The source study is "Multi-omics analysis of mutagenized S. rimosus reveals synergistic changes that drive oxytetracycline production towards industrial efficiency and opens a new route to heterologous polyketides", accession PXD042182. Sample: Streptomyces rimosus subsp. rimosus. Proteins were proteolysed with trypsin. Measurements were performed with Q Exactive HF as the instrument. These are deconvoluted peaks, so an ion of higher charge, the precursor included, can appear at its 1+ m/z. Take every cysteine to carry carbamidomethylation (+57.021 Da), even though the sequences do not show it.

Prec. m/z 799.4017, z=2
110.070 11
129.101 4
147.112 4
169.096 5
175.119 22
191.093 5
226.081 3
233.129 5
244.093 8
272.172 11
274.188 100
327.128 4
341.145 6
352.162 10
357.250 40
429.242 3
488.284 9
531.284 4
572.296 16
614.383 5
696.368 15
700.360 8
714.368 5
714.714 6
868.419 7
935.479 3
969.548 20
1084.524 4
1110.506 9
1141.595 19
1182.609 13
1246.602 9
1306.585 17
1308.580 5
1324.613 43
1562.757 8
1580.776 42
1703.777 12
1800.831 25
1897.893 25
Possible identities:
* QAAADGDLRPDVDVR: 90%
Modifications: none; Chemical formula: C65H108N22O25; Theoretical neutral mass: 1596.7856 Da; Share of listed intensity explained: 40%; Backbone bonds with an ion: 6 of 14; Protein match: HTH-type transcriptional repressor KstR2 (kstR6, A0ABY3Z3M8); Neutral mass: 1596.789 Da
Annotation:
110.070 11 none
129.101 4 none
147.112 4 none
169.096 5 none
175.119 22 y1
191.093 5 none
226.081 3 none
233.129 5 none
244.093 8 int ADG
272.172 11 none
274.188 100 y2
327.128 4 none
341.145 6 none
352.162 10 none
357.250 40 none
429.242 3 none
488.284 9 y4
531.284 4 none
572.296 16 none
614.383 5 none
696.368 15 none
700.360 8 y6
714.368 5 none
714.714 6 none
868.419 7 none
935.479 3 none
969.548 20 y8
1084.524 4 none
1110.506 9 none
1141.595 19 y10
1182.609 13 none
1246.602 9 none
1306.585 17 none
1308.580 5 none
1324.613 43 b13
1562.757 8 none
1580.776 42 none
1703.777 12 none
1800.831 25 none
1897.893 25 none